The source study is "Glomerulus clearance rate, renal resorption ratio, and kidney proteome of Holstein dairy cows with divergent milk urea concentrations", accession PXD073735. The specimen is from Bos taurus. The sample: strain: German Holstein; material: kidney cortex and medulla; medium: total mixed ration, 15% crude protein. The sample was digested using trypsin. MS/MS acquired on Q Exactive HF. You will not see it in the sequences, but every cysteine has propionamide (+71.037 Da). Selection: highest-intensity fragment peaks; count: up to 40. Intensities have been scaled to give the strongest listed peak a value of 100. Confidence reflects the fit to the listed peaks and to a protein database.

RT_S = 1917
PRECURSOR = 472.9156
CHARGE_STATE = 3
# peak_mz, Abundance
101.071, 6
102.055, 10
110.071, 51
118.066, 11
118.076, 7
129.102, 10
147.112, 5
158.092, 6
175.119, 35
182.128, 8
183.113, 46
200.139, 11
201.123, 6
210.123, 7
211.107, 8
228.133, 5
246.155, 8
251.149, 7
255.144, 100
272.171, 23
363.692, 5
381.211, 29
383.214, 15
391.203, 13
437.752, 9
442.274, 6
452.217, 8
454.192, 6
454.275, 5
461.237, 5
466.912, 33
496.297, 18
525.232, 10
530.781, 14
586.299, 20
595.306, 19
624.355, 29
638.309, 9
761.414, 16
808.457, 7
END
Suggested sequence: QVEDALHQLHAR (prob. 99%)
Mods: none
Elemental formula: C60H97N21O19
Monoisotopic mass: 1415.7270 Da
Mass error: -1.4 ppm
Bond coverage: 9 of 11
Protein's organism: Bos taurus
Residues whose order the peaks leave open: Q1-V2, D4-A5
Matched peaks:
- 110.071: imm H
- 175.119: y1
- 466.912: precursor-18(3+)
- 624.355: y5
- 381.211: y6(2+)
- 586.299: b10(2+)
- 595.306: y10(2+)
- 496.297: y4
- 761.414: y6
- 383.214: y3
- 530.781: y9(2+)
- 200.139: a2
- 102.055: imm E
- 525.232: b5-18
- 638.309: b6-18
- 437.752: y7(2+)
- 211.107: b2-17
- 452.217: b8-18(2+)
- 246.155: y2
- 251.149: internal LH
- 210.123: b2-18
- 454.192: b4-18
- 158.092: y1-17
- 101.071: a1
- 228.133: b2